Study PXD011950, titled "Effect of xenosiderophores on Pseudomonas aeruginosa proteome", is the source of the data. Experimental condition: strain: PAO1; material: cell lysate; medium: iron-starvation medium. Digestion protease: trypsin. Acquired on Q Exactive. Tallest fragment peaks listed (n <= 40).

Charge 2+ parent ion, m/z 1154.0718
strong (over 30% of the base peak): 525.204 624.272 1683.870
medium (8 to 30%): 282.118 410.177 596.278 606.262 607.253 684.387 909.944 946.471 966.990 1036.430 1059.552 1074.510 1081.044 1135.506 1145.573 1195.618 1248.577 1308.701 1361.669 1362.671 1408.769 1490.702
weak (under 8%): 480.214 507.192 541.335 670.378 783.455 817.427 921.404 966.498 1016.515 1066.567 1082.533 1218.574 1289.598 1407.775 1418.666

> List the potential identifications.
#1 SGHQDVPAEDVIIEKAEIVEE - 99%

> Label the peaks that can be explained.
282.118 is b3+, 410.177 is b4+, 507.192 is b5-H2O+, 525.204 is b5+, 596.278 is a6+, 606.262 is b6-H2O+, 624.272 is b6+, 817.427 is y7+, 909.944 is b17++, 921.404 is b9+, 946.471 is y8+, 1036.430 is b10+, 1059.552 is y9+, 1135.506 is b11+, 1248.577 is b12+, 1361.669 is b13+, 1362.671 is b13+ isotope, 1490.702 is b14+, 1683.870 is y15+

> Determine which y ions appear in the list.
y7, y8, y9 and y15.